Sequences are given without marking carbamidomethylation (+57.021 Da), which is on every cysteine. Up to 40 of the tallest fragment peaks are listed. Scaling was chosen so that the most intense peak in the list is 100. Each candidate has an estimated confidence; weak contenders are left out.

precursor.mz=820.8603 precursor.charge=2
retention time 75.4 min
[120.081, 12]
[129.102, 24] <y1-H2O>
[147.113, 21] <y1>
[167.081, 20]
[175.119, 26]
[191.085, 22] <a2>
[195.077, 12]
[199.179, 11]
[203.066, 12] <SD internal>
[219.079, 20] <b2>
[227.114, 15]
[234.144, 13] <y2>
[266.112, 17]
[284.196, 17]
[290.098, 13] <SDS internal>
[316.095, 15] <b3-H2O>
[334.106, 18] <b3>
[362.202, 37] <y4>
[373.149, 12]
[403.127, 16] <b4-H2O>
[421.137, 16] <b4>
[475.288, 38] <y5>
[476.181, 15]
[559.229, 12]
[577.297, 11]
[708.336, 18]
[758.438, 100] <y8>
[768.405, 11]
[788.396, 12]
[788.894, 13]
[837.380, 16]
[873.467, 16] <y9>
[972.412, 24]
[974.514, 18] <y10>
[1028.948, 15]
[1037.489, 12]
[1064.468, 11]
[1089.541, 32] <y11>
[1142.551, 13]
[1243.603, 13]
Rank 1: MSDSMDTDPSVLGASK
How sure: 0.99
Close rivals: none found
Calculated monoisotopic mass: 1639.7069 Da; Precursor error: -0.5 ppm; Share of listed intensity explained: 56%; Backbone bonds with an ion: 11 of 15

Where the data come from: Sample origin: Mus musculus. Experimental condition: genotype: wild type. Protease: trypsin. Fragment spectra were generated by HCD and measured on Q Exactive Plus.